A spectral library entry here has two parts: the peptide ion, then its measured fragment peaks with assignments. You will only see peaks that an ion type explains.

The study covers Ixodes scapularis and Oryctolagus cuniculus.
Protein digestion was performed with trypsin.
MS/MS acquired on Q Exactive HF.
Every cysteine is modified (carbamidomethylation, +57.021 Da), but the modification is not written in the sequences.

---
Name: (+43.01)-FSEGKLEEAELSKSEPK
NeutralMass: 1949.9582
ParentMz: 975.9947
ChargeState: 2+
mz: [147.114, 191.083, 226.157, 244.167, 274.105, 355.200, 460.241, 588.339, 675.372, 688.338, 705.360, 772.913, 788.461, 880.953, 917.502, 967.482, 988.532, 1117.581, 1246.626, 1359.712, 1690.779]
RelativeIntensity: [15, 11, 26, 100, 11, 21, 26, 13, 34, 12, 12, 12, 20, 14, 16, 31, 28, 37, 52, 49, 10]
ion: ["y1", "b1", "y2-H2O", "y2", "int. SEG", "y3-H2O", "y4", "y5", "y6", "b6-NH3", "b6", "y14 2+", "y7", "y16 2+", "y8", "prec-NH3 2+", "y9", "y10", "y11", "y12", "b15-NH3"]
Reliability: probable, 90%